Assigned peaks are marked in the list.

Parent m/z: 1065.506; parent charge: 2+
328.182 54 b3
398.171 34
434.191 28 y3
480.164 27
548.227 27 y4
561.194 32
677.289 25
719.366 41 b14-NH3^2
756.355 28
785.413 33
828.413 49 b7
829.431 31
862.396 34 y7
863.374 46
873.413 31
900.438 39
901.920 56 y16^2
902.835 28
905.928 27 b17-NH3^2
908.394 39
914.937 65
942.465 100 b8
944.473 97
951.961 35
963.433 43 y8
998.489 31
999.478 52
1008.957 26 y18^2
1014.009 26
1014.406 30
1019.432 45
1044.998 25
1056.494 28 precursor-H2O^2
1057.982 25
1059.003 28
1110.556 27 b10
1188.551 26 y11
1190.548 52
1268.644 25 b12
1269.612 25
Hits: {"LDVYLSHNPAGTSVQNMFH": 0.99}
Formula: C94H140N26O29S | Protein match: Gastric triacylglycerol lipase (LIPF, P07098) | Protein positions: 275-293 | Residues the ladder does not order: D2-V3, Y4-H7, P9-A10, S13-Q15, M17-H19

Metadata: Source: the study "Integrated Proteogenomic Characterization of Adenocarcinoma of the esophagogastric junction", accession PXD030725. Sample source (organism): Homo sapiens. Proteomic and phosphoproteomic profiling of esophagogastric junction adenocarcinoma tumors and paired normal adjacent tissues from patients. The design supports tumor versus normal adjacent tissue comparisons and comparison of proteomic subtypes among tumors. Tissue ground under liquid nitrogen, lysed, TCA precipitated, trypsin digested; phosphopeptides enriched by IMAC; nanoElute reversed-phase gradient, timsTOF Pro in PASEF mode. The sample: material: esophagogastric junction tissue. Proteolysis: trypsin.